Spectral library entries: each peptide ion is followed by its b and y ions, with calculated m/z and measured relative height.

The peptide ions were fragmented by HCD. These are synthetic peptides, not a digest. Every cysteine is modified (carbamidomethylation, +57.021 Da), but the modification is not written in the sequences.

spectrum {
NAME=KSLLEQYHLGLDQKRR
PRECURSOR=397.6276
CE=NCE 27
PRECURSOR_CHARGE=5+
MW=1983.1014
    {175.119, 6} [y1]
    {216.134, 5} [b2]
    {286.176, 1} [b5^2]
    {294.190, 33} [y4^2]
    {329.218, 58} [b3]
    {351.704, 4} [y5^2]
    {374.888, 30} [y9^3]
    {408.246, 4} [y6^2]
    {428.243, 4} [b11^3]
    {429.242, 34} [y10^3]
    {436.757, 47} [y7^2]
    {442.302, 27} [b4]
    {466.586, 54} [b12^3]
    {471.928, 10} [y11^3]
    {493.299, 54} [y8^2]
    {509.272, 100} [b13^3]
    {514.943, 23} [y12^3]
    {552.637, 4} [y13^3]
    {561.828, 30} [y9^2]
    {571.345, 4} [b5]
    {587.374, 1} [y4]
    {643.360, 18} [y10^2]
    {699.375, 3} [b12^2]
    {707.389, 1} [y11^2]
}

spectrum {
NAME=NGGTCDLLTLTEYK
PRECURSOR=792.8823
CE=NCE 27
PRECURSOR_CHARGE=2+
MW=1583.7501
    {147.113, 12} [y1]
    {172.072, 34} [b2]
    {229.093, 25} [b3]
    {310.176, 40} [y2]
    {330.141, 27} [b4]
    {439.219, 21} [y3]
    {540.266, 55} [y4]
    {605.198, 10} [b6]
    {628.316, 8} [y10^2]
    {653.350, 37} [y5]
    {678.839, 6} [y11^2]
    {707.350, 1} [y12^2]
    {718.282, 4} [b7]
    {735.861, 3} [y13^2]
    {754.398, 100} [y6]
    {831.367, 5} [b8]
    {867.482, 79} [y7]
    {932.414, 3} [b9]
    {980.566, 37} [y8]
    {1045.498, 1} [b10]
    {1095.593, 54} [y9]
    {1146.546, 1} [b11]
    {1255.624, 70} [y10]
    {1356.672, 21} [y11]
    {1413.693, 15} [y12]
}

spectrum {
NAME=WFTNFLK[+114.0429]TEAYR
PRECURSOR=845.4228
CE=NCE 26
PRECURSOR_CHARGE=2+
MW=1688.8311
    {175.119, 19} [y1]
    {334.155, 42} [b2]
    {338.182, 15} [y2]
    {409.219, 23} [y3]
    {435.203, 23} [b3]
    {538.262, 18} [y4]
    {549.246, 10} [b4]
    {571.304, 8} [y8^2]
    {628.325, 12} [y9^2]
    {639.310, 83} [y5]
    {678.849, 89} [y10^2]
    {696.314, 22} [b5]
    {752.383, 34} [y11^2]
    {809.398, 11} [b6]
    {881.448, 75} [y6]
    {994.532, 81} [y7]
    {1051.536, 22} [b7]
    {1141.600, 51} [y8]
    {1152.584, 7} [b8]
    {1255.643, 51} [y9]
    {1281.626, 10} [b9]
    {1352.663, 7} [b10]
    {1356.691, 100} [y10]
    {1503.759, 11} [y11]
    {1515.727, 5} [b11]
}